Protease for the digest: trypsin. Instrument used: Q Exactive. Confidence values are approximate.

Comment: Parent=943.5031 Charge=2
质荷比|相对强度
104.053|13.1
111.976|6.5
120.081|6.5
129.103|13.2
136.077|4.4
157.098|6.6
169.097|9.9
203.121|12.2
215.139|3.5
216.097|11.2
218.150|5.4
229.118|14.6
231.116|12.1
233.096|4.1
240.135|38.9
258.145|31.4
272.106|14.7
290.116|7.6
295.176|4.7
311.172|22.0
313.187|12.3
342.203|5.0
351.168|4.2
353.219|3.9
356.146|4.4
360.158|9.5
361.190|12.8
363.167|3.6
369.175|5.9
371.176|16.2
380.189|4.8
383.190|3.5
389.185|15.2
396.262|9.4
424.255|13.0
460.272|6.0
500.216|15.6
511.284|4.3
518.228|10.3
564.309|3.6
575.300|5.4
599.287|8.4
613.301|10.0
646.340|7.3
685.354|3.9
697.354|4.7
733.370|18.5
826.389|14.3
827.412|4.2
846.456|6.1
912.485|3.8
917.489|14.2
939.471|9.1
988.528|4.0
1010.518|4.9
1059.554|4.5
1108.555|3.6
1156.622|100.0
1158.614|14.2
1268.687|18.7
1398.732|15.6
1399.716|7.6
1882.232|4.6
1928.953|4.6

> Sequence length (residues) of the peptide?
Length: 19 residues.

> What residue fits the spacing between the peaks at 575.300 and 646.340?
The gap amounts to 71.040; the matching residue is alanine (A) at residue mass 71.037.

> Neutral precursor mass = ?
1884.992 Da, the result of (m/z minus 1.00728) times 2.

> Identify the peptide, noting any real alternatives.
* VGTMVELPAAALSADEIAK - 0.99

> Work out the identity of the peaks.
104.053: immonium M, 129.103: a2+, 157.098: b2+, 169.097: internal PA, 203.121: internal MV-CO, 218.150: y2+, 229.118: internal VE, 231.116: internal MV, 233.096: internal TM, 240.135: b3-H2O+, 258.145: b3+, 272.106: internal GTM-H2O, 290.116: internal GTM, 311.172: internal PAAA, 342.203: internal VEL, 353.219: internal LPAA, 360.158: internal MVE, 361.190: a4+, 371.176: b4-H2O+, 389.185: b4+, 424.255: internal PAAAL, 460.272: y4+, 511.284: internal PAAALS, 575.300: y5+, 599.287: b6-H2O+, 646.340: y6+, 733.370: y7+, 846.456: y8+, 917.489: y9+, 988.528: y10+, 1059.554: y11+, 1156.622: y12+, 1398.732: y14+

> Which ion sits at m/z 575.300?
Ion y5+ is the peak at m/z 575.300: the last 5 residues (DEIAK), charge 1+.

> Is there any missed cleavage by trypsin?
The peptide contains none.